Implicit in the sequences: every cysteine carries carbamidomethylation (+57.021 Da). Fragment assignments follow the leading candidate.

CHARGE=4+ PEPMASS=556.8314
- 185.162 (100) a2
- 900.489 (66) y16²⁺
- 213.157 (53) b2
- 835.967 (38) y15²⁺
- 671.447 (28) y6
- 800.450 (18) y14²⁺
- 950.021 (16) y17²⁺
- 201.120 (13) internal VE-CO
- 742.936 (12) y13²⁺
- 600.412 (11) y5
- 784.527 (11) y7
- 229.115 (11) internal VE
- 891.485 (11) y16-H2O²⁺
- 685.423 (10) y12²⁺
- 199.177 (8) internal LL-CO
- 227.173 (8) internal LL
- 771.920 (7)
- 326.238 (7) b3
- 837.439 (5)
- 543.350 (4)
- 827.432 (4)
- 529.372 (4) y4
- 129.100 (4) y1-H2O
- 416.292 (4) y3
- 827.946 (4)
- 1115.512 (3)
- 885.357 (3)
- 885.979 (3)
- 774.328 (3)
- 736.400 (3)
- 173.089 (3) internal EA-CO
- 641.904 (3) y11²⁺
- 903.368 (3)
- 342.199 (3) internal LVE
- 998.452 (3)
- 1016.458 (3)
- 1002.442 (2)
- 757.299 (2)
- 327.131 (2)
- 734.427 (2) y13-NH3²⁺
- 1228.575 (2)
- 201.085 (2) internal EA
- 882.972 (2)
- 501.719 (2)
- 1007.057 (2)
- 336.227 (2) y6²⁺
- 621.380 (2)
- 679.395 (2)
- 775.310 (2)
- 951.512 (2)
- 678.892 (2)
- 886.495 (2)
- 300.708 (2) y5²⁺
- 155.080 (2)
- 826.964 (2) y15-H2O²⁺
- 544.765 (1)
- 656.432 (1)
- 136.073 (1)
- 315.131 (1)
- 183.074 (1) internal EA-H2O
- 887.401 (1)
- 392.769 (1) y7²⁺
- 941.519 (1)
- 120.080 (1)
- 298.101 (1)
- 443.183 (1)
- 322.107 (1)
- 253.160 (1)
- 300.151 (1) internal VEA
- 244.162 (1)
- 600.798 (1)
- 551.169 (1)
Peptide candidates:
1) VLLVEADDSTRQIIAALLRK	high, 99%
PTMs: none
Share of listed intensity explained: 83%
Bonds covered: 13 of 19
Precursor neutral mass: 2223.296 Da
Order taken from the database: V1-L2, T10-I13, L18-K20

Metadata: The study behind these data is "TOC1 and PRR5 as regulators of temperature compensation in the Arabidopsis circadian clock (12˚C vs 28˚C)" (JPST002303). The sample material stems from Arabidopsis thaliana. enzyme=trypsin. Mass spectrometer: Orbitrap Exploris 480. Fragmentation method: HCD.